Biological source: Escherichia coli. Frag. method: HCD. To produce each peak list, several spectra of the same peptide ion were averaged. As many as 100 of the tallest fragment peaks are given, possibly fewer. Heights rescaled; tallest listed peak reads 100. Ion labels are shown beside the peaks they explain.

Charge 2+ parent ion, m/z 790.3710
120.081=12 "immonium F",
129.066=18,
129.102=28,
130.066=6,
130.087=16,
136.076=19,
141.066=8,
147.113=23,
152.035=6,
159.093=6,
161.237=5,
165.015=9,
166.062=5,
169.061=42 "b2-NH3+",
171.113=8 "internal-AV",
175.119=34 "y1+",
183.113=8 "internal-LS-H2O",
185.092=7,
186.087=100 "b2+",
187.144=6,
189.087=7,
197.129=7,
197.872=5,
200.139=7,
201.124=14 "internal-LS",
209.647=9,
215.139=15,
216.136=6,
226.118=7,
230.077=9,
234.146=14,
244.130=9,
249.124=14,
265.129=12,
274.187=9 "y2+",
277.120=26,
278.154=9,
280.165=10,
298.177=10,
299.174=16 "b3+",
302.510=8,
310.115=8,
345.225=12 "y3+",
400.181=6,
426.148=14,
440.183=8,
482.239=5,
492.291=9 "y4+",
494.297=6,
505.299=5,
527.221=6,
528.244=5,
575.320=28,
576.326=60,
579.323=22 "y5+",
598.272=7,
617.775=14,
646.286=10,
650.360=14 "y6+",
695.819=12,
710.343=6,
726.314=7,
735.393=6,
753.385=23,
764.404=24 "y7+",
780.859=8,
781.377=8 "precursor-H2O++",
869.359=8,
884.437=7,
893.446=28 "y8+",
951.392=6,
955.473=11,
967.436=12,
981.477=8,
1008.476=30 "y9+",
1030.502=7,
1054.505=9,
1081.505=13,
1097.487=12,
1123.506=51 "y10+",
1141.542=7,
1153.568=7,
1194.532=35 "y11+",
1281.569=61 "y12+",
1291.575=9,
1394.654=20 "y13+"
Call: GQLSADDENASFAVR (very strong)
Matched intensity: 44%
Bond coverage: 13 of 14
Order not fixed by the main ion series: G1-Q2